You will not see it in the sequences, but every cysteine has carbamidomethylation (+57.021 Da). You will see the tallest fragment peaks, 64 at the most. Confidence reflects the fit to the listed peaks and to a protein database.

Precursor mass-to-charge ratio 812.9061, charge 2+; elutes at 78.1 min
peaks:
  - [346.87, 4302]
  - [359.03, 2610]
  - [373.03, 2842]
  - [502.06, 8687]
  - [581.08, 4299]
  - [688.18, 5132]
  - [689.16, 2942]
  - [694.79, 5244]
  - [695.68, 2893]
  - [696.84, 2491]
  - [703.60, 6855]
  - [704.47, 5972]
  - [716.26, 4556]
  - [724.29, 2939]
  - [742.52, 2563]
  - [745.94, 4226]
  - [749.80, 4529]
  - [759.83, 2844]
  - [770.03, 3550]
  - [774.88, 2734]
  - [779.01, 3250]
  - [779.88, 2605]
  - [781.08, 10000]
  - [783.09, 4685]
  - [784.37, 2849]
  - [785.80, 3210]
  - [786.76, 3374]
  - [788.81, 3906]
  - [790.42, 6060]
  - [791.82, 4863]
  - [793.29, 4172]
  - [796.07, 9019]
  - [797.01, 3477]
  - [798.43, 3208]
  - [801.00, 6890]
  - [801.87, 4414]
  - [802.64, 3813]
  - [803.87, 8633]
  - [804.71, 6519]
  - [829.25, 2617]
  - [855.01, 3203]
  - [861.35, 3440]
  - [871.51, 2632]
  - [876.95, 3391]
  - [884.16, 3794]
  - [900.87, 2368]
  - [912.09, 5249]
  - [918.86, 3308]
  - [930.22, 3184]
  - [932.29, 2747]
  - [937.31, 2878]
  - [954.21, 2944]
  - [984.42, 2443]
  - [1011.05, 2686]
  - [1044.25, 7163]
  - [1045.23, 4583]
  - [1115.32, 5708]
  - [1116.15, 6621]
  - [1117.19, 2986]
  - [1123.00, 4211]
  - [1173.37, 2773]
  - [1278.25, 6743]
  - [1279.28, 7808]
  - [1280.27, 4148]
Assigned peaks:
mz,ion
373.03,y3 +LLK
502.06,y4 +E
688.18,y5 +W
801.00,y6 +L
930.22,y7 +E
1044.25,y8 +N
1115.32,y9 +A
1278.25,y10 +Y
703.60,y11++ +Q
346.87,b3 +M[+15.9949]AQ
581.08,b5 +YA
937.31,b8 +NEL
803.87,p-H2O++
689.16,y5 13C
801.87,y6 13C
1045.23,y8 13C
Hits:
1. M[+15.9949]AQYANELWELLK, 0.99
PTMs: oxidation on M1
Formula: C74H113N17O22S
Calculated monoisotopic mass: 1623.7967 Da
Error: +0.6 ppm
Cleavages seen: 9 of 12
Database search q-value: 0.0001
Neutral mass: 1623.798 Da

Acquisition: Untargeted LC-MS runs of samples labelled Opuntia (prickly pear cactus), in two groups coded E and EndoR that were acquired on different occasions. Digested with trypsin. Fragment ions were generated by CID. The fragment scans are low resolution (about ±0.5 m/z).